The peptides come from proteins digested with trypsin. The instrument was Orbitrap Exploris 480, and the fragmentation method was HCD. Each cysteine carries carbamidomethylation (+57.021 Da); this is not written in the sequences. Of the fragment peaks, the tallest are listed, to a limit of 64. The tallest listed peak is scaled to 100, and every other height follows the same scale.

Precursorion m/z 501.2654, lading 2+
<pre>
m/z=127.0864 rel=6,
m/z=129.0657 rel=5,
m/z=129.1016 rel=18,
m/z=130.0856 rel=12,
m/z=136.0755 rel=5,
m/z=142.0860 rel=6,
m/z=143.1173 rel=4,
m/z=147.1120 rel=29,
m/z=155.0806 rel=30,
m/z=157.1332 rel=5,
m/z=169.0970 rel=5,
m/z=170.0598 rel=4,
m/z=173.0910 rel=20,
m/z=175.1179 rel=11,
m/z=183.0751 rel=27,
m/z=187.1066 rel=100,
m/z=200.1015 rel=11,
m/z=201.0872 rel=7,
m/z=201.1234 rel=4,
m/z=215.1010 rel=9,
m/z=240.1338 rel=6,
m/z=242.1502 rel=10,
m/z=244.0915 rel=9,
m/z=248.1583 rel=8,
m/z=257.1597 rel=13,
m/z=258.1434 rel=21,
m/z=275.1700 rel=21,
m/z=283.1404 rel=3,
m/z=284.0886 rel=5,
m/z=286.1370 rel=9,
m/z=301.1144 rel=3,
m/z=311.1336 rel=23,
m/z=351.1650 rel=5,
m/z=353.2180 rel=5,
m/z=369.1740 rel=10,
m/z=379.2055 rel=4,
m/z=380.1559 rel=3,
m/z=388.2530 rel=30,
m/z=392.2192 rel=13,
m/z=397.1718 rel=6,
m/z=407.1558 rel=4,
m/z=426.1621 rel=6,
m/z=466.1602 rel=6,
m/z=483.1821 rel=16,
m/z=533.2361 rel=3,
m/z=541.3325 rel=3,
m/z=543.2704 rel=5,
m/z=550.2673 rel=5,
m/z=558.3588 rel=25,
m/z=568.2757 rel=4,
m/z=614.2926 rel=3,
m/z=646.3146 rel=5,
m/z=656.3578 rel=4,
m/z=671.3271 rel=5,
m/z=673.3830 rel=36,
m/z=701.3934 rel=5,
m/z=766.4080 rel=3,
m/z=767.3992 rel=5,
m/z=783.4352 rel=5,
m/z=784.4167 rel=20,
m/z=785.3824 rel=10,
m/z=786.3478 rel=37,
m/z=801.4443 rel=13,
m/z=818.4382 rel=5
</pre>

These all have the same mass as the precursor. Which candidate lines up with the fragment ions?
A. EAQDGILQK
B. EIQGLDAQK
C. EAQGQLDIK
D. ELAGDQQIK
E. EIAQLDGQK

Answer: A
Matches (b and y ions) = 7 for A, 2 for B, 4 for C, 2 for D and 2 for E.

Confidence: confident
Fragment annotation: 147.1120 = y1; 275.1700 = y2; 388.2530 = y3; 558.3588 = y5; 673.3830 = y6; 801.4443 = y7; 201.0872 = b2; 129.1016 = y1-18; 130.0856 = y1-17; 257.1597 = y2-18; 258.1434 = y2-17; 541.3325 = y5-17; 656.3578 = y6-17; 783.4352 = y7-18; 784.4167 = y7-17; 392.2192 = y7-18^2+; 183.0751 = b2-18; 311.1336 = b3-18; 426.1621 = b4-18; 483.1821 = b5-18; 173.0910 = a2; 200.1015 = internal-AQ; 242.1502 = internal-LQ; 244.0915 = internal-QD; 286.1370 = internal-DGI; 301.1144 = internal-QDG